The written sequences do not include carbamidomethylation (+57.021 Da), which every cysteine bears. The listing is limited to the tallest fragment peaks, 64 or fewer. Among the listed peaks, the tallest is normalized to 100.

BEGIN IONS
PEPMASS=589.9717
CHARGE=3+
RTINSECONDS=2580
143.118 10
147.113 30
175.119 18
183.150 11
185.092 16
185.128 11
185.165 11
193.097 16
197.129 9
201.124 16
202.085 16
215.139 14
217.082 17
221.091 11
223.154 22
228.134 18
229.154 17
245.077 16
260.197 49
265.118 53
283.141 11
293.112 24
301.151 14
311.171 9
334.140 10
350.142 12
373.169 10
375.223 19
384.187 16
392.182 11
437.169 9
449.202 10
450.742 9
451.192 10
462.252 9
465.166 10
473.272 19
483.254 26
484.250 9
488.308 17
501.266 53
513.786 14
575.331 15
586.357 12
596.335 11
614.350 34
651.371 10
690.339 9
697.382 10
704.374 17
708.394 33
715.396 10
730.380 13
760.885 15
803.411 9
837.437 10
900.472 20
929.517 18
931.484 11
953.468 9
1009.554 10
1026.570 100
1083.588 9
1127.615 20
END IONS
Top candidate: KGDTVITTDEGYLDIK
Assignment confidence: near certain, 99%
Modifications: none | Chemical formula: C77H126N18O29 | Monoisotopic mass: 1766.8938 Da | Explained intensity: 37% | Cleavages seen: 11 of 15 | Source protein: acetyl-CoA C-acetyltransferase (MMYC01_200126, A0A150ASQ6) | Residues: 240-255 | Neutral mass: 1766.893 Da
Assignments:
147.113: y1
260.197: y2
283.141: b3-H2O
301.151: b3
373.169: internal-GDTV
375.223: y3
384.187: b4-H2O
392.182: internal-YLD
449.202: internal-GYLD
473.272: a5
483.254: b5-H2O
488.308: y4
501.266: b5
586.357: a6
596.335: b6-H2O
614.350: b6
651.371: y5
697.382: b7-H2O
708.394: y6
715.396: b7
837.437: y7

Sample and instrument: The biological source of the sample is Madurella mycetomatis. The sample: strain: MM55; material: mycelia; treatment: iron limitation; time: 7 days; medium: iron-deplete yeast nitrogen base with glucose and glutamine, pH 6.5; extract: SDS lysate, FASP tryptic digest. Digested with trypsin. Acquisition details: instrument Q Exactive, fragmentation HCD.